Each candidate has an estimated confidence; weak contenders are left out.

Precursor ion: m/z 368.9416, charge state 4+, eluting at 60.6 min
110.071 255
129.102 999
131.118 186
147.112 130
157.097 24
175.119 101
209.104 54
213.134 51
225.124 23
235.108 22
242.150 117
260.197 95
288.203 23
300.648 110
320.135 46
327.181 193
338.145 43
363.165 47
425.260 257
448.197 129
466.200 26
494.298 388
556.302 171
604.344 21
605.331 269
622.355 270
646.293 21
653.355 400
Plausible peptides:
  GVEAHAGPTPMHLR - 90%
PTMs: none
Calculated monoisotopic mass: 1471.7354 Da
Assignments:
m/z 110.07: imm. H
m/z 129.10: a2
m/z 157.10: b2
m/z 175.12: y1
m/z 209.10: int. AH
m/z 213.13: y3^2
m/z 288.20: y2
m/z 320.14: int. EAH-H2O
m/z 327.18: y5^2
m/z 338.15: int. EAH
m/z 425.26: y3
m/z 556.30: y4
m/z 653.36: y5

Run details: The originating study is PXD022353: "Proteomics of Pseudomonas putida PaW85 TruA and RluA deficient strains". Organism(s): Pseudomonas putida KT2440. Experimental condition: strain: PaW85 (KT2440 isogenic); material: whole cells; genotype: rluA deletion; medium: M9 glucose + casamino acids; time: mid-log phase. Digestion enzyme: trypsin. Source instrument: LTQ Orbitrap XL.